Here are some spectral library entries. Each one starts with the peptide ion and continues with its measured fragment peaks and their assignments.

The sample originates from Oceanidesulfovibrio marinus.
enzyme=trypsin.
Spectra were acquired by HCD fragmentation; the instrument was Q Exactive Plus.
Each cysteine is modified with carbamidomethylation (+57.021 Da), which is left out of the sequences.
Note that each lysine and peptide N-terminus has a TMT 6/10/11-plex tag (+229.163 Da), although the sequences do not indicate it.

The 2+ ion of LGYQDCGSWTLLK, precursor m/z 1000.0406
'230.170','999' = cleaved tag|'376.275','908' = y1|'806.424','579' = b5|'343.254','406' = b1|'489.359','356' = y2|'1193.654','307' = y8
'1841.947','299'|'991.535','285' = parent-NH3 2+|'563.338','224' = b3|'315.259','209' = a1|'991.035','202' = parent-H2O 2+|'602.443','201' = y3
'111.168','190'|'111.113','180'|'703.492','171' = y4|'400.275','170' = b2|'691.397','160' = b4|'473.328','149'
'1623.803','134' = b12|'111.173','127'|'111.118','109'|'1840.948','106'|'889.572','101' = y5|'1656.823','101' = y12
'176.160','97'|'111.224','97'|'1110.510','93' = b8|'1033.629','88' = y7|'535.343','87' = a3|'1308.685','86' = y9
'276.166','86'|'159.092','85' = imm W|'1510.711','80' = b11|'1397.635','78' = b10|'966.458','70' = b6|'978.029','67'
'248.180','64'|'173.149','60'|'1296.593','59' = b9|'1436.740','56' = y10
P(correct): 99%

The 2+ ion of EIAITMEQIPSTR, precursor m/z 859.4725
'498.339','999'|'795.472','493'|'175.119','137' = y1|'774.427','137'|'359.212','94' = b1|'230.170','89' = cleaved tag
'376.275','62'|'543.333','60' = b3|'460.251','59' = y4|'472.296','56' = b2|'656.418','50' = b4|'481.313','48'
'1062.524','46' = y9|'1246.646','42' = y11|'136.076','40'|'443.225','39' = y4-NH3|'850.969','36' = parent-H2O 2+ isotope|'1560.811','29'
'1359.728','28' = y12|'1258.691','27' = b9|'329.238','26'|'701.393','26' = y6|'757.467','26' = b5|'850.467','25' = parent-H2O 2+
'331.218','24' = a1|'1175.610','24' = y10|'773.424','24'|'1145.610','23' = b8|'1559.809','22'|'837.453','22'
'1017.550','21' = b7|'768.446','19'|'248.180','18'|'110.071','17'|'444.301','16' = a2|'271.176','16'
'214.862','15'|'685.391','15'|'961.478','14' = y8|'443.326','13'
P(correct): 99%

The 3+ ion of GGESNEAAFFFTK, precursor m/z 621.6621
'120.081','999' = imm F|'624.391','437' = y3|'402.190','430'|'376.275','408' = y1|'477.323','405' = y2|'945.446','289' = b8
'437.708','260'|'771.460','209' = y4|'230.170','206' = cleaved tag|'803.372','150' = b6|'874.409','133' = b7|'136.076','132'
'102.055','131' = imm E|'267.149','128' = int(FF-CO)|'674.329','125' = b5|'175.119','118'|'743.449','109'|'433.296','91'
'700.382','90'|'842.518','85'|'473.226','80'|'1092.516','76' = b9|'110.071','71'|'399.220','70'
'347.256','65'|'295.144','64' = int(FF)|'485.250','63'|'453.265','60'|'918.531','59' = y5|'458.280','58'
'658.423','57'|'910.521','57'|'427.181','56'|'597.287','54'|'446.324','53'|'248.181','52'
'730.383','50'|'393.675','50'|'689.831','49'|'666.409','48'
P(correct): 99%

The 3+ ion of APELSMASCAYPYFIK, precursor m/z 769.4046
'604.365','999'|'896.544','953' = y5|'491.281','891'|'465.252','589'|'344.213','564'|'376.275','536' = y1
'136.076','509' = imm Y|'230.170','467' = cleaved tag|'420.727','430'|'636.428','397' = y3|'489.360','373' = y2|'233.128','347' = int(YP-CO)
'727.419','321' = b5|'104.053','316' = imm M|'462.234','266'|'544.292','260'|'261.123','253' = int(YP)|'226.118','228'
'429.733','225'|'752.416','222'|'709.408','204' = b5-H2O|'448.776','194' = y5 2+|'463.286','184'|'799.494','182' = y4
'120.081','161' = imm F|'1247.594','151' = b10|'355.207','143'|'858.459','141' = b6|'640.387','134' = b4|'133.043','134' = imm C(cam)
'622.376','130' = b4-H2O|'576.371','119'|'929.500','118' = b7|'949.450','115'|'297.155','110'|'508.768','104'
'408.191','103' = int(PYF)|'499.762','100'|'213.087','98'|'463.726','97'
P(correct): 99%